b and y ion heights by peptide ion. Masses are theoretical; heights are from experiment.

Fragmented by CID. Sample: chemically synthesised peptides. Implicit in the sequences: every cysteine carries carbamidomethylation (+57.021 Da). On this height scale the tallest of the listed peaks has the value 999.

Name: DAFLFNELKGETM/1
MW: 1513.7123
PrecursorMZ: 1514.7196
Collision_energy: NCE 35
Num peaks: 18
437.1701 1 y4
447.2238 15 b4
565.2650 172 y5
594.2922 44 b5
678.3491 157 y6
708.3351 26 b6
807.3917 59 y7
837.3777 272 b7
921.4346 117 y8
950.4618 279 b8
1068.5031 111 y9
1078.5568 82 b9
1135.5782 284 b10
1181.5870 88 y10
1264.6208 999 b11
1328.6555 84 y11
1365.6685 300 b12
1399.6926 349 y12

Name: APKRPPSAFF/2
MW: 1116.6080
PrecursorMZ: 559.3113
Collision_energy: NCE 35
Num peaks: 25
166.0863 47 y1
169.0972 17 b2
275.6766 5 b5++
297.1921 41 b3
313.1547 173 y2
324.2030 4 b6++
367.7190 77 b7++
384.1918 57 y3
403.2376 84 b8++
411.2189 29 y7++
453.2932 272 b4
471.2238 10 y4
475.2664 464 y8++
476.7718 999 b9++
523.7927 839 y9++
550.3460 342 b5
568.2766 11 y5
647.3987 28 b6
665.3293 499 y6
734.4308 49 b7
805.4679 242 b8
821.4304 186 y7
949.5254 143 y8
952.5363 112 b9
1046.5781 15 y9

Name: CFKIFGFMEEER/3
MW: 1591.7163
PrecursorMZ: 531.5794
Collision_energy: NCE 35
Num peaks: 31
175.1190 64 y1
217.1057 37 y3++
275.1463 3 b4++
281.6270 19 y4++
304.1616 154 y2
308.1064 18 b2
347.1472 422 y5++
348.6805 43 b5++
377.1913 28 b6++
420.6815 185 y6++
433.2041 362 y3
449.1922 64 y7++
450.7255 308 b7++
516.2457 758 b8++
522.7264 479 y8++
549.2853 54 b4
562.2467 999 y4
579.2684 23 y9++
580.7670 250 b9++
643.3159 180 y10++
645.2883 131 b10++
693.2872 570 y5
696.3538 111 b5
709.8096 28 b11++
716.8501 38 y11++
753.3752 175 b6
840.3557 24 y6
897.3771 54 y7
900.4437 444 b7
1031.4841 59 b8
1160.5267 1 b9

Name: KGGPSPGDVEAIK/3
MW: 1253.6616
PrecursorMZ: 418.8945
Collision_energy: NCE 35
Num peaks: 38
122.0762 2 b3++
147.1128 122 y1
166.1206 4 y3++
186.1237 18 b2
214.1186 54 b5++
230.6419 31 y4++
243.1452 9 b3
260.1969 71 y2
262.6450 85 b6++
280.1761 157 y5++
291.1557 373 b7++
331.2340 250 y3
337.6896 138 y6++
340.1979 130 b4
348.6692 308 b8++
366.2003 27 y7++
398.2034 454 b9++
414.7267 22 y8++
427.2299 999 b5
458.2427 35 y9++
460.2766 790 y4
462.7247 150 b10++
498.2433 227 b11++
506.7691 19 y10++
524.2827 5 b6
535.2798 13 y11++
554.7853 332 b12++
559.3450 368 y5
563.7906 72 y12++
581.3042 98 b7
674.3719 506 y6
696.3311 179 b8
731.3934 740 y7
795.3995 34 b9
828.4462 55 y8
915.4782 4 y9
924.4421 2 b10
995.4792 31 b11

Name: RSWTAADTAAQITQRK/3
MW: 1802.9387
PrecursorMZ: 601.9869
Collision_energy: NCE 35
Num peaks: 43
216.1399 5 y3++
244.1404 46 b2
266.6637 36 y4++
301.6559 10 b5++
303.2139 76 y2
323.2057 80 y5++
337.1745 33 b6++
387.2350 81 y6++
394.6879 24 b7++
422.7536 309 y7++
430.2197 52 b3
431.2725 175 y3
445.2118 263 b8++
480.7303 220 b9++
508.7960 644 y9++
516.2489 202 b10++
531.2674 113 b4
532.3202 999 y4
566.3094 103 y10++
580.2782 114 b11++
636.8202 44 b12++
637.3466 72 y12++
645.4042 766 y5
673.3416 262 b6
687.3441 73 b13++
751.3734 16 b14++
773.4628 611 y6
780.9101 46 y14++
788.3686 605 b7
824.4261 134 y15++
829.4239 384 b15++
844.4999 427 y7
889.4163 217 b8
915.5370 109 y8
960.4534 341 b9
1016.5847 26 y9
1031.4905 227 b10
1131.6117 25 y10
1159.5491 194 b11
1202.6488 5 y11
1272.6332 11 b12
1273.6859 12 y12
1373.6808 1 b13

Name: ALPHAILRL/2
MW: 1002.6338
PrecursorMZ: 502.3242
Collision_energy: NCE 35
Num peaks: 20
185.1284 8 b2
210.1237 1 b4++
282.1812 2 b3
288.2030 10 y2
293.2078 1 y5++
302.1843 1 b6++
361.7372 34 y6++
401.2871 134 y3
410.2636 999 y7++
419.2401 15 b4
436.7769 89 b8++
466.8056 10 y8++
490.2773 14 b5
514.3712 31 y4
585.4083 76 y5
603.3613 8 b6
716.4454 6 b7
722.4672 20 y6
819.5200 59 y7
872.5465 1 b8

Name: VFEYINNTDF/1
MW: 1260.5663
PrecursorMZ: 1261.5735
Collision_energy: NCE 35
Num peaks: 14
376.1867 30 b3
382.1609 8 y3
496.2038 16 y4
539.2500 141 b4
610.2467 241 y5
652.3341 385 b5
723.3308 219 y6
766.3770 317 b6
880.4199 300 b7
886.3941 314 y7
981.4677 478 b8
1015.4367 140 y8
1096.4945 999 b9
1162.5051 17 y9

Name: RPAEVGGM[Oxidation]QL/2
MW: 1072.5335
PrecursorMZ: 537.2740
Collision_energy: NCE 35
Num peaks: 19
254.1611 60 b2
260.1605 92 y2
277.1583 6 b5++
325.1983 46 b3
334.1797 9 b7++
407.6974 162 b8++
454.2408 237 b4
464.2173 54 y4
471.7267 999 b9++
521.2388 141 y5
553.3093 287 b5
610.3307 66 b6
620.3073 135 y6
667.3522 72 b7
749.3498 19 y7
814.3876 295 b8
820.3869 39 y8
917.4397 2 y9
942.4462 75 b9

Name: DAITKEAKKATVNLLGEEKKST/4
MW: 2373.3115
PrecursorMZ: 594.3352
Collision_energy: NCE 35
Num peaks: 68
168.0999 1 y3++
187.0713 33 b2
198.1149 2 y5+++
207.0975 22 y2
232.1474 9 y4++
241.1291 4 y6+++
260.1362 1 y7+++
265.1526 2 b5++
286.4958 3 b8+++
300.1554 25 b3
329.1941 4 b9+++
335.1925 25 y3
335.5256 25 y9+++
352.8731 6 b10+++
361.1900 6 y6++
386.5557 13 b11+++
389.7007 64 y7++
401.2031 27 b4
406.5627 5 y11+++
419.5785 8 b12+++
429.2400 10 b8++
440.2453 8 y12+++
446.2427 45 y8++
457.5928 13 b13+++
463.2875 37 y4
493.2875 91 b9++
495.2875 42 b14+++
506.6226 154 y14+++
528.8060 105 b10++
529.2980 105 b5
549.3210 33 y15+++
559.8062 56 y10++
573.0000 298 y16+++
579.3299 107 b11++
609.3405 20 y11++
616.0142 24 y17+++
628.8641 24 b12++
658.3406 87 b6
658.7125 87 y18+++
659.8643 101 y12++
680.7160 32 b19+++
685.8856 85 b13++
692.3951 161 y19+++
695.3828 200 y13++
721.3727 46 y6
729.3777 54 b7
742.4276 480 b14++
752.4250 999 b21+++
759.4303 118 y14++
778.3941 304 y7
798.9696 95 b15++
823.4778 27 y15++
827.4803 20 b16++
857.4727 46 b8
891.4782 68 y8
923.5176 19 y17++
956.5229 48 b18++
985.5677 3 b9
987.5651 3 y18++
1004.5623 7 y9
1020.5704 18 b19++
1056.6047 8 b10
1084.6179 3 b20++
1118.6052 3 y10
1157.6525 1 b11
1217.6736 1 y11
1256.7208 2 b12
1483.8479 1 b14

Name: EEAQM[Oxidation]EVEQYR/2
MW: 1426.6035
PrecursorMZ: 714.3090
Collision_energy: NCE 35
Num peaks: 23
259.0925 56 b2
330.1296 18 b3
338.1823 363 y2
412.2009 15 y6++
458.1881 26 b4
466.2408 478 y3
485.7186 15 y7++
549.7479 226 y8++
585.2664 455 y9++
595.2834 999 y4
605.2236 27 b5
649.7877 15 y10++
694.3519 339 y5
734.2662 27 b6
823.3945 361 y6
833.3345 160 b7
962.3771 91 b8
970.4299 435 y7
1090.4358 79 b9
1098.4884 73 y8
1169.5255 80 y9
1253.4990 112 b10
1298.5681 1 y10

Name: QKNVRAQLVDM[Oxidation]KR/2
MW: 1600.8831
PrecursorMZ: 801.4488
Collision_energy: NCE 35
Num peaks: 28
257.1608 4 b2
303.2139 24 y2
413.2381 1 b7++
450.2493 479 y3
453.2473 4 y7++
470.2722 6 b4
565.2762 17 y4
566.8164 8 y9++
616.3506 7 y10++
626.3733 56 b5
650.3455 2 b11++
664.3447 24 y5
673.3721 77 y11++
697.4104 22 b6
714.3930 50 b12++
737.4196 27 y12++
777.4287 42 y6
825.4689 17 b7
905.4873 12 y7
938.5530 19 b8
976.5244 57 y8
1037.6215 62 b9
1132.6255 2 y9
1152.6484 999 b10
1231.6940 6 y10
1299.6838 15 b11
1345.7369 35 y11
1427.7787 264 b12

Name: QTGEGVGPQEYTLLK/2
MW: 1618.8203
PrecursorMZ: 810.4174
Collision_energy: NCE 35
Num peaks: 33
230.1135 2 b2
260.1969 12 y2
287.1350 2 b3
373.2809 17 y3
416.1776 27 b4
473.1991 10 b5
474.3286 42 y4
496.2766 8 y8++
524.7873 16 y9++
572.2675 49 b6
574.3215 10 y10++
602.8323 40 y11++
629.2889 14 b7
637.3920 54 y5
667.3535 10 y12++
695.8643 42 y13++
726.3417 3 b8
746.3881 28 y14++
766.4345 37 y6
854.4003 5 b9
894.4931 6 y7
983.4429 10 b10
991.5459 189 y8
1048.5674 999 y9
1146.5062 11 b11
1147.6357 63 y10
1204.6572 147 y11
1247.5538 7 b12
1333.6998 15 y12
1360.6379 11 b13
1390.7213 54 y13
1473.7220 19 b14
1491.7689 4 y14

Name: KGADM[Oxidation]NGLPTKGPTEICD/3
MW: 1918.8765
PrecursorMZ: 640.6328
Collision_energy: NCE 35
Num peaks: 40
186.1237 1 b2
257.1608 5 b3
260.1152 4 b5++
294.0754 196 y2
317.1367 6 b6++
345.6474 76 b7++
372.1878 13 b4
402.1895 102 b8++
407.1595 92 y3
450.7158 26 b9++
460.2131 14 y8++
501.2397 35 b10++
519.2231 13 b5
536.2021 19 y4
559.2634 695 y10++
565.2872 110 b11++
593.7979 22 b12++
633.2661 16 b6
642.3243 1 b13++
644.3161 2 y12++
690.2875 107 b7
692.8481 75 b14++
701.3376 8 y13++
734.3026 24 y6
757.3694 392 b15++
791.3240 73 y7
803.3716 409 b8
813.9114 999 b16++
832.3687 24 y15++
867.8873 4 y16++
893.9268 413 b17++
896.3980 33 y17++
900.4244 6 b9
919.4189 33 y8
1001.4720 37 b10
1020.4666 29 y9
1117.5194 154 y10
1129.5670 2 b11
1186.5885 1 b12
1230.6035 1 y11